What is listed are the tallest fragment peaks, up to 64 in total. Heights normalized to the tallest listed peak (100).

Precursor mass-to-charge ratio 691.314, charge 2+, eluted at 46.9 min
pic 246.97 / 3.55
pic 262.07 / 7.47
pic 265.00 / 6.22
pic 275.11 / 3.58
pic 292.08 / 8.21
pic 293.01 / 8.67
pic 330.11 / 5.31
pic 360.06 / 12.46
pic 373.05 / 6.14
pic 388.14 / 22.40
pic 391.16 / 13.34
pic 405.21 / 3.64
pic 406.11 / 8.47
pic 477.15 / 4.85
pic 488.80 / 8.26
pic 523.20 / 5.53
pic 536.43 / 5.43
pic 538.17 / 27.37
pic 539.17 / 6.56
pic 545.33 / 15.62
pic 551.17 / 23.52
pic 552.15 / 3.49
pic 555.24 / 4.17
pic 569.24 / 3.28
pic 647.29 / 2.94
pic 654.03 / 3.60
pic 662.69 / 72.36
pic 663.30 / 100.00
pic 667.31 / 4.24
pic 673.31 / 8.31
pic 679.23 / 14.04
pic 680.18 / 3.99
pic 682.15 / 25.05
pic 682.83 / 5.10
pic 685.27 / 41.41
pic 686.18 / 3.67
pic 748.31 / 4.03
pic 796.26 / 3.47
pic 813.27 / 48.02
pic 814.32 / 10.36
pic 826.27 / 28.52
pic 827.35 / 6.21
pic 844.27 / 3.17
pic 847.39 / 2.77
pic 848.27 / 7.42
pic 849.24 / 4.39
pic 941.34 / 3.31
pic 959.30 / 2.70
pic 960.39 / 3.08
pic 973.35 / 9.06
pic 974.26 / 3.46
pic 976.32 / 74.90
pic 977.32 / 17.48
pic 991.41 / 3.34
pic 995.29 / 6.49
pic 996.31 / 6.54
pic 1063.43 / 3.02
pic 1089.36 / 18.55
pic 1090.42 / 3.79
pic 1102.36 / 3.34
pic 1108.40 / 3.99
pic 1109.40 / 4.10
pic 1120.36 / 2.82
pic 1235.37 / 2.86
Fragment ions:
262.07 → y2
391.16 → y3
538.17 → y4
685.27 → y5
813.27 → y6
976.32 → y7
488.80 → y7++
1089.36 → y8
545.33 → y8++
293.01 → b2
406.11 → b3
569.24 → b4
844.27 → b6
991.41 → b7
1120.36 → b8
1235.37 → b9
373.05 → y3-H2O
667.31 → y5-H2O
796.26 → y6-NH3
959.30 → y7-NH3
275.11 → b2-H2O
388.14 → b3-H2O
551.17 → b4-H2O
679.23 → b5-H2O
826.27 → b6-H2O
973.35 → b7-H2O
1102.36 → b8-H2O
265.00 → a2
682.15 → precursor-H2O++
539.17 → y4 isotope
686.18 → y5 isotope
814.32 → y6 isotope
977.32 → y7 isotope
1090.42 → y8 isotope
Call: EYIYQFFEDK
Confidence: high
Mods: none | Elemental formula: C67H88N12O20 | Calculated monoisotopic mass: 1380.6238 Da | Intensity explained: 61% | Backbone bonds with an ion: 8 of 9 | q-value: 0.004 | Order not fixed by the main ion series: E1-Y2

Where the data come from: Sample details: run type: standard; material: synthetic tryptic peptide pool. Acquisition: CID on Orbitrap Fusion ETD. Fragment m/z values are accurate only to about 0.5. No biological sample was used; the peptides were synthesised.